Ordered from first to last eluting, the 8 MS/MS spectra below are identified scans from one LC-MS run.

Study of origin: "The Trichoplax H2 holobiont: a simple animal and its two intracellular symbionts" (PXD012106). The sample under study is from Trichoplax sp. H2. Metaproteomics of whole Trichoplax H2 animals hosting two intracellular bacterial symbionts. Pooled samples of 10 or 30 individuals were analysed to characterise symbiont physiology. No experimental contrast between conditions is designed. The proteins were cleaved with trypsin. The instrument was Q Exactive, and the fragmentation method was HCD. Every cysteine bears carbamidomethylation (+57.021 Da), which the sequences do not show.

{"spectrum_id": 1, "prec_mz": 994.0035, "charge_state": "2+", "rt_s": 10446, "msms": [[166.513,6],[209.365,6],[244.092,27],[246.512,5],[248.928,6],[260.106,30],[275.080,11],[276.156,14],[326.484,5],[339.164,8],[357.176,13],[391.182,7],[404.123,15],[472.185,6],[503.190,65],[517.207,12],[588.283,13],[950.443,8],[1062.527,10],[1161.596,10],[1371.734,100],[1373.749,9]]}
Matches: {"VCNEIPIVLCGNKVDEK": "fairly high"}
Modifications: only the fixed ones
Calculated mass: 1985.9914 Da
Backbone bonds with an ion: 7 of 16
Neutral mass: 1985.992 Da
Annotated peaks: 276.16 = y2 +EK, 391.18 = y3 +D, 1062.53 = y9, 1161.60 = y10 +V, 1371.73 = y12 +PI, 260.11 = b2 +VC, 503.19 = b4 +NE, 244.09 = internal NE, 275.08 = internal CN, 357.18 = internal NEI, 404.12 = internal CNE, 517.21 = internal CNEI

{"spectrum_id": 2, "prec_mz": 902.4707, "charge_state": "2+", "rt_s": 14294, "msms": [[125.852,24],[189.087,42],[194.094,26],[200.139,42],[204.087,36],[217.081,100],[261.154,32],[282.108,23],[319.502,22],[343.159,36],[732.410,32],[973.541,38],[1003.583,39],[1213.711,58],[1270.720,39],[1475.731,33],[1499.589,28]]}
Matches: {"SEDTTGPITGLALSSINK": "fairly high"}
Modifications: none
Calculated mass: 1802.9262 Da
Backbone bonds with an ion: 5 of 17
Neutral mass: 1802.927 Da
Annotated peaks: 261.15 = y2 +NK, 1003.58 = y10, 1213.71 = y12 +PI, 1270.72 = y13 +G, 217.08 = b2 +SE, 189.09 = a2

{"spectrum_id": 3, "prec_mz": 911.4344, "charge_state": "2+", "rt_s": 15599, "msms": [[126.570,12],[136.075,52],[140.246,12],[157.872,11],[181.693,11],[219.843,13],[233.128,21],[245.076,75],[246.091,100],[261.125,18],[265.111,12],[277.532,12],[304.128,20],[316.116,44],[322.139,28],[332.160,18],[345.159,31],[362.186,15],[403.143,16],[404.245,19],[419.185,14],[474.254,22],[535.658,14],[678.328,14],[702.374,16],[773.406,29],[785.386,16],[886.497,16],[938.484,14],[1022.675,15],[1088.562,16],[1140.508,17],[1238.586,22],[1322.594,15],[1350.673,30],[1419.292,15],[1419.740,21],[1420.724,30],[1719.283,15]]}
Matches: {"DEASPYAAMLAAQDVAAK": "fairly high"}
Modifications: none
Calculated mass: 1820.8615 Da
Backbone bonds with an ion: 7 of 17
Neutral mass: 1820.854 Da
Annotated peaks: 702.37 = y7, 773.41 = y8 +A, 886.50 = y9 +L, 1088.56 = y11 +AM, 1419.74 = y14 +PYA, 245.08 = b2 +DE, 316.12 = b3 +A, 403.14 = b4 +S, 332.16 = internal PYA, 136.08 = immonium Y

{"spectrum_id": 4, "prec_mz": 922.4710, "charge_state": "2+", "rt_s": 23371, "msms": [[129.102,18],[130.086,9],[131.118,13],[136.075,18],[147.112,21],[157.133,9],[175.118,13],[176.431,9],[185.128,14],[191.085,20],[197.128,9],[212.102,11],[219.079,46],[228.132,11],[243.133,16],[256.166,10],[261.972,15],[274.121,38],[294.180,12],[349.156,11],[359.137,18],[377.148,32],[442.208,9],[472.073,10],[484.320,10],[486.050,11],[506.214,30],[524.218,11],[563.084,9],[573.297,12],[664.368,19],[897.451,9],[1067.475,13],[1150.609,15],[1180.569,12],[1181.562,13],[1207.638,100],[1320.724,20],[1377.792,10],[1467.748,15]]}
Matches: {"M(ox)AGTFIGNSTAIQELFK": "high"}
Modifications: oxidation on M1
Calculated mass: 1842.9186 Da
Backbone bonds with an ion: 9 of 16
Neutral mass: 1842.927 Da
Annotated peaks: 147.11 = y1 +K, 294.18 = y2 +F, 664.37 = y5 +QEL, 1150.61 = y10, 1207.64 = y11 +G, 1320.72 = y12 +I, 219.08 = b2 +M(ox)A, 377.15 = b4 +GT, 524.22 = b5 +F, 1067.48 = b11, 1180.57 = b12 +I, 129.10 = y1-H2O, 130.09 = y1-NH3, 212.10 = b3-CH4SO, 359.14 = b4-H2O, 191.09 = a2, 349.16 = a4, 157.13 = internal AI-CO, 185.13 = internal AI, 243.13 = internal EL

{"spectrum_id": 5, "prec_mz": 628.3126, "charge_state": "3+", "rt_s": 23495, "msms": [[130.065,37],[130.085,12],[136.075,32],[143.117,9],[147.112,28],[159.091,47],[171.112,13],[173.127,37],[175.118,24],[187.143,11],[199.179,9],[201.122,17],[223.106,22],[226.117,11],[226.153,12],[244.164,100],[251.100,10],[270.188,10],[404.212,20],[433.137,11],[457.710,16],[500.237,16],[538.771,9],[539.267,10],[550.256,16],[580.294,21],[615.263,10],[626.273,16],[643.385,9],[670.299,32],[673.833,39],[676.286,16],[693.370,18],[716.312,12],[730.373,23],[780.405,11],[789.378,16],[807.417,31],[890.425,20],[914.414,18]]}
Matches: {"HRGASAINWTIMEGDPK": "high"}
Modifications: none
Calculated mass: 1881.9156 Da
Backbone bonds with an ion: 8 of 16
Neutral mass: 1881.916 Da
Annotated peaks: 147.11 = y1 +K, 244.16 = y2 +P, 676.29 = y6, 789.38 = y7 +I, 890.43 = y8 +T, 580.29 = b6, 693.37 = b7 +I, 807.42 = b8 +N, 404.21 = b8²⁺, 130.09 = y1-NH3, 226.15 = y2-H2O, 538.77 = b10-H2O²⁺, 539.27 = b10-NH3²⁺, 433.14 = internal MEGD, 159.09 = immonium W

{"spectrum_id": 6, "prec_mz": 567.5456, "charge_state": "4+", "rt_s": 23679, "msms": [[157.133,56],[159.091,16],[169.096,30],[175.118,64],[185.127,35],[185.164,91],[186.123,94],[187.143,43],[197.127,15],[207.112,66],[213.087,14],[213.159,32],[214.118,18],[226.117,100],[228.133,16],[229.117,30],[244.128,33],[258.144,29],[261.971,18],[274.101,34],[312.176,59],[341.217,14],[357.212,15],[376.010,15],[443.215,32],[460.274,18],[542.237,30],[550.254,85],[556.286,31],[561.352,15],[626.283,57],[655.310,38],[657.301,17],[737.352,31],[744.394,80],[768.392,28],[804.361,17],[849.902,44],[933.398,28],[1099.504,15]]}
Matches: {"VIVSGLPQTGSWQDLKDHMR": "fairly high"}
Modifications: none
Calculated mass: 2266.1528 Da
Backbone bonds with an ion: 5 of 19
Neutral mass: 2266.153 Da
Annotated peaks: 175.12 = y1 +R, 443.22 = y3 +HM, 737.35 = y12²⁺, 849.90 = y14²⁺ +PQ, 213.16 = b2 +VI, 185.16 = a2, 226.12 = internal VSG-H2O, 244.13 = internal VSG, 258.14 = internal SGL, 357.21 = internal DLK, 657.30 = internal PQTGSW, 159.09 = immonium W

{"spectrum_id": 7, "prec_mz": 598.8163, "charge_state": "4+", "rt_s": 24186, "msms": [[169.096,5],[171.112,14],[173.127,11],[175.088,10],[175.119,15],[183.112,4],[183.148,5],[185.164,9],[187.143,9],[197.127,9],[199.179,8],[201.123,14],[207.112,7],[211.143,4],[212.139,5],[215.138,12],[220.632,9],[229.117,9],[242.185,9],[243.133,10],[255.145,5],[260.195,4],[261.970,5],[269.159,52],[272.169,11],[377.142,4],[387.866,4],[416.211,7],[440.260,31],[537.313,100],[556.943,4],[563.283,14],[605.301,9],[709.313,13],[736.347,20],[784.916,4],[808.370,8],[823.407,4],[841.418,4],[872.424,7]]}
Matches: {"AMTKDNHLLANFDLTGIPPAPR": "fairly high"}
Modifications: none
Calculated mass: 2391.2369 Da
Backbone bonds with an ion: 6 of 21
Neutral mass: 2391.236 Da
Annotated peaks: 175.12 = y1 +R, 272.17 = y2 +P, 440.26 = y4 +PA, 220.63 = y4²⁺, 537.31 = y5 +P, 269.16 = y5²⁺, 605.30 = b11²⁺, 736.35 = b13²⁺ +FD, 255.15 = y2-NH3, 175.09 = a2, 169.10 = internal PA, 171.11 = internal GI, 183.15 = internal IP-CO, 187.14 = internal LT-CO, 197.13 = internal LT-H2O, 201.12 = internal DL-CO, 211.14 = internal IP, 215.14 = internal LT, 229.12 = internal DL, 377.14 = internal NFD

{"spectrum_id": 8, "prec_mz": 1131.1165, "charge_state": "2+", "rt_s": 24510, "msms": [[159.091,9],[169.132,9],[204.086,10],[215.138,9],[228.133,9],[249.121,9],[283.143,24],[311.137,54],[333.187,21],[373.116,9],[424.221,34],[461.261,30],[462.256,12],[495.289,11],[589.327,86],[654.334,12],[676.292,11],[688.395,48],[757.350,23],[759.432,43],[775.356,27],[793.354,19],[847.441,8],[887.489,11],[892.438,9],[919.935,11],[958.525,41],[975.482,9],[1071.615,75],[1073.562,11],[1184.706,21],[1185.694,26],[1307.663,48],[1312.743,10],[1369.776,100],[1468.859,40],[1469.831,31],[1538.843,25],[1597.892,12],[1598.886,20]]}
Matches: {"VAFTGSTEVGQIIAQAVGASNLK": "fairly high"}
Modifications: none
Calculated mass: 2260.2063 Da
Backbone bonds with an ion: 11 of 22
Neutral mass: 2260.218 Da
Annotated peaks: 589.33 = y6, 688.40 = y7 +V, 759.43 = y8 +A, 887.49 = y9 +Q, 958.53 = y10 +A, 1071.62 = y11 +I, 1184.71 = y12 +I, 1312.74 = y13 +Q, 1369.78 = y14 +G, 1468.86 = y15 +V, 1597.89 = y16 +E, 892.44 = b9, 775.36 = b8-H2O, 228.13 = internal NL, 249.12 = internal FT, 1598.89 = y16 M+1